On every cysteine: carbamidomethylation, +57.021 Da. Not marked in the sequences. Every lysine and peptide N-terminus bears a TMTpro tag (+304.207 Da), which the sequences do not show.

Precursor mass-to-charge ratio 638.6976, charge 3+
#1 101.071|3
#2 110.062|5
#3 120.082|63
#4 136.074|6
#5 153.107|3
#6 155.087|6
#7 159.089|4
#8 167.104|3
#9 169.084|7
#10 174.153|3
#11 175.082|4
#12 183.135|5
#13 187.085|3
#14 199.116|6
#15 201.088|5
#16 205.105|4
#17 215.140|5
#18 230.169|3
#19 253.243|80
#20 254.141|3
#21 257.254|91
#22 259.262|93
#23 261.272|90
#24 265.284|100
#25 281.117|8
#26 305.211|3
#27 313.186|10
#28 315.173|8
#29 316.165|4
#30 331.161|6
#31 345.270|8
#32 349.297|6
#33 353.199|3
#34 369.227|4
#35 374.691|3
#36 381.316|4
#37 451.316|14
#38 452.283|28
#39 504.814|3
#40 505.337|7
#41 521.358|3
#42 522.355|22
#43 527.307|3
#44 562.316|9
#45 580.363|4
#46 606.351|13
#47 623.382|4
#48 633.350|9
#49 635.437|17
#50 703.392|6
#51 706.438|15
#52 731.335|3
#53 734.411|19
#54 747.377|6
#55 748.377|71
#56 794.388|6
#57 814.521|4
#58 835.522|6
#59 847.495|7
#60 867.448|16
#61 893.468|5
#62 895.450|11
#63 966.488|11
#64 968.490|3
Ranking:
1) EQADFAIEALAK, 0.60
2) EQADFALEALAK, 0.40
Leucine and isoleucine cannot be told apart here.
Measured neutral mass: 1913.071 Da
Assignments (top candidate): Q immonium = 101.071; F immonium = 120.082; tag ion = 305.211; y1 = 451.316; y2-NH3 = 505.337; y2 = 522.355; b2 = 562.316; b3 = 633.350; y3 = 635.437; b4 = 748.377; y5 = 835.522; a5 = 867.448; b5 = 895.450; b6 = 966.488

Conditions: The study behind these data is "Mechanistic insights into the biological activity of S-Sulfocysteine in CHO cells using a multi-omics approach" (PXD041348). Sample from Cricetulus griseus. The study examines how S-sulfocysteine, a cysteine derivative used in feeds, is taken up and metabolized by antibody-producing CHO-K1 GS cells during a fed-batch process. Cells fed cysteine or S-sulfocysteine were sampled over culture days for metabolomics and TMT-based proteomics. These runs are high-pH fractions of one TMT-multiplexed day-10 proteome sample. Sample conditions: run type: fraction series; strain: CHO-K1 GS; material: cells; extract: tryptic peptides, high pH reversed-phase fraction; fraction: fraction 2. Digestion: trypsin. The mass spectrometer was timsTOF Pro.